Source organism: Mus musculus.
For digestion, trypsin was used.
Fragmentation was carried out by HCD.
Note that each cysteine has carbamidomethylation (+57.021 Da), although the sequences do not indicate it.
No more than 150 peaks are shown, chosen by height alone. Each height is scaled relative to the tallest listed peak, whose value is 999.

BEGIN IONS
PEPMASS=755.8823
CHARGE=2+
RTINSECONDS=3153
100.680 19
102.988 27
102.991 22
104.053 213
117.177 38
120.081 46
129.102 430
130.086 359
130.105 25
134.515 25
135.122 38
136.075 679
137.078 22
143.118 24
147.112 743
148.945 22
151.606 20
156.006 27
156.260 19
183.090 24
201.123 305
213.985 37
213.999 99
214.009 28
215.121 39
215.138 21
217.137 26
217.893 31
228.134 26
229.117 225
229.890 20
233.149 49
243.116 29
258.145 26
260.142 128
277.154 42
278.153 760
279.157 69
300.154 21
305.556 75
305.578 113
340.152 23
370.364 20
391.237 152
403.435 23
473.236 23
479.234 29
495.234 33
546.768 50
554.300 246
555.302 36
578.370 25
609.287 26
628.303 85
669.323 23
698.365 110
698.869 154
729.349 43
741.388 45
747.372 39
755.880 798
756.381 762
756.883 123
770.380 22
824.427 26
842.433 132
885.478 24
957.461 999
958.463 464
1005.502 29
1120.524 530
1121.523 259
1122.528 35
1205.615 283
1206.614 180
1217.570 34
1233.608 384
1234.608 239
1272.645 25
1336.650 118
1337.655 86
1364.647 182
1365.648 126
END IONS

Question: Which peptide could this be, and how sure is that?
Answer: DLAGRDLTDYLMK
Probability correct: 99%

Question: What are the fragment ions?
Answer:
y1	147.112
y2	278.153
y3	391.237
y4	554.300
y5	669.323
y6	770.380
y12^2	698.365
b2	229.117
b3	300.154
b6	628.303
b7	741.388
b8	842.433
b9	957.461
b9^2	479.234
b10	1120.524
b11	1233.608
b12	1364.647
y1-H2O	129.102
y1-NH3	130.086
y2-H2O	260.142
b8-H2O	824.427
a2	201.123
a11	1205.615
a12	1336.650
precursor-NH3^2	747.372
precursor^2	755.880
internal-LT	215.138
internal-YL	277.154
Imm-M	104.053
Imm-Y	136.075
y1-H2O iso1	130.105
Imm-Y iso1	137.078
y2 iso1	279.157
y4 iso1	555.302
y12^2 iso1	698.869
precursor^2 iso1	756.381
precursor^2 iso2	756.883
b9 iso1	958.463
b10 iso1	1121.523
b10 iso2	1122.528
a11 iso1	1206.614
b11 iso1	1234.608
a12 iso1	1337.655
b12 iso1	1365.648

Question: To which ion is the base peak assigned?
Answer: What appears at m/z 957.461 is b9, namely the first 9 residues (DLAGRDLTD), charge 1+.

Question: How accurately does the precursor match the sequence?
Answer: The theoretical m/z is 755.8821, which gives an error of +0.2 ppm.